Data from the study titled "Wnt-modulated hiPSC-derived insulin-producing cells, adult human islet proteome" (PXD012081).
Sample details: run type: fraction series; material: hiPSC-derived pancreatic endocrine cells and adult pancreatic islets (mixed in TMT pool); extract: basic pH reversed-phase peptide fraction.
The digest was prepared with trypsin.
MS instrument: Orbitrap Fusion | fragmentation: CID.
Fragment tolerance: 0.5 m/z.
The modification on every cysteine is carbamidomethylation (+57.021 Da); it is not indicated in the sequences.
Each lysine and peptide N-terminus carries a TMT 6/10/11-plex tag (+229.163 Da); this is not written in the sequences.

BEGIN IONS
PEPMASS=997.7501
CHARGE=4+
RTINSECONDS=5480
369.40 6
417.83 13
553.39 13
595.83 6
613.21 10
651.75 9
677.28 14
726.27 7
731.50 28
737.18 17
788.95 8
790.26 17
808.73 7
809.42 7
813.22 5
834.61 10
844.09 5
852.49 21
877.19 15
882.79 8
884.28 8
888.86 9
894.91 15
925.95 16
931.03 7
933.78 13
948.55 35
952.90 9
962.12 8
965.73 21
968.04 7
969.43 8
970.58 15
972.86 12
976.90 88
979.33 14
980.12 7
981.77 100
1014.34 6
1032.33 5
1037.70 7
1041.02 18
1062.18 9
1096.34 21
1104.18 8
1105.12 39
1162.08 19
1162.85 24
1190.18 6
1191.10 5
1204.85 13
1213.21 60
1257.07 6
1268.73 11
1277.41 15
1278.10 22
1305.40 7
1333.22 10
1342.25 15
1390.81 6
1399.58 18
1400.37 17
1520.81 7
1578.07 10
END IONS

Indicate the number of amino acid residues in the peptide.
Its length is 28 residues.

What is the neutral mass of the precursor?
That works out to 3986.971 Da: (m/z − 1.00728) × 4.

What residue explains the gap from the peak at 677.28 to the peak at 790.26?
Spacing 112.98 -> leucine or isoleucine (L/I), residue mass 113.08.

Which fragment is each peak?
  834.61 y_3 +TKK
  417.83 y_3++
  553.39 y_5++ +RD
  925.95 y_11++
  976.90 y_12++ +T
  1041.02 y_13++ +E
  1105.12 y_14++ +Q
  737.18 y_14+++
  1162.85 y_15++ +D
  1213.21 y_16++ +T
  1278.10 y_17++ +E
  1342.25 y_18++ +E
  1399.58 y_19++ +D
  933.78 y_19+++
  1014.34 y_21+++ +NQ
  677.28 b_4
  790.26 b_5 +L
  877.19 b_6 +S
  948.55 b_7 +A
  595.83 b_9++ +NQ
  1305.40 b_10 +D
  1578.07 b_25++
  1268.73 y_17-H2O++
  1333.22 y_18-H2O++
  1390.81 y_19-H2O++
  852.49 y_10++ or y_17+++

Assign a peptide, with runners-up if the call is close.
QGM[Oxidation]DLSANQDEETDQETFQLEIDRDTKK (99%)

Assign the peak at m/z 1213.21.
m/z: 1213.21 | Ion: y_16++ | Description: the last 16 residues (TDQETFQLEIDRDTKK), charge 2+

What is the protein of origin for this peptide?
Fascin (FSCN1, Q16658), residues 277 to 304.